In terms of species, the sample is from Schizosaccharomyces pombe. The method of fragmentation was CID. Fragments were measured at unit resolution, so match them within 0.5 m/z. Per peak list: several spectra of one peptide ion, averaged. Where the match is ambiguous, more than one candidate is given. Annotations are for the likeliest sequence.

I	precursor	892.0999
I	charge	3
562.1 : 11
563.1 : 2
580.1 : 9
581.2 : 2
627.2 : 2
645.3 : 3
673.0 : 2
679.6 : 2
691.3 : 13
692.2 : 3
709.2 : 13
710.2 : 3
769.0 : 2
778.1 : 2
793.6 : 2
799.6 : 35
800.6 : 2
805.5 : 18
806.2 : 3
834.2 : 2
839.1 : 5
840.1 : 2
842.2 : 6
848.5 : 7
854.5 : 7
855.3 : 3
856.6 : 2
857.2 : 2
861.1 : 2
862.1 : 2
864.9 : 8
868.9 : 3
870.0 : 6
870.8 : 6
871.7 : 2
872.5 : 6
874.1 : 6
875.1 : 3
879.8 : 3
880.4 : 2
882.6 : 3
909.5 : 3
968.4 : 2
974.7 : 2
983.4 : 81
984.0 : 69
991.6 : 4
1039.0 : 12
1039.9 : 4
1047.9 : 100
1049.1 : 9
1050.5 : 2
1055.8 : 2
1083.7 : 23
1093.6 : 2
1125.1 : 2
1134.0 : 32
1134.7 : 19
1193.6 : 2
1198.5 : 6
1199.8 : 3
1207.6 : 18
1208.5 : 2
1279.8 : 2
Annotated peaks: 909.5 y8; 1093.6 y10 +AI; 983.4 y18^2; 1047.9 y19^2 +E; 1083.7 y20^2 +A; 1134.0 y21^2 +T; 1207.6 y22^2 +M[Oxidation]; 805.5 y22^3; 709.2 b6; 1039.0 y19-H2O^2; 799.6 y22-H2O^3; 562.1 b5-H2O; 691.3 b6-H2O; 580.1 b5 or y16^3; 563.1 b5-H2O+i; 692.2 b6-H2O+i; 710.2 b6+i
Potential peptides:
1) IFM[Oxidation]TAEPMSEELSVAIETGHVNPR, probability 90%
PTMs: oxidation on M3 | Share of listed intensity explained: 61% | Bond coverage: 7 of 23 | Protein: Elongation factor 2 (eft201, O14460) | Position in protein: 586-609 | Taxon: Schizosaccharomyces pombe | Residues the ladder does not order: I1-F2, P7-V14, A15-I16, E17-R24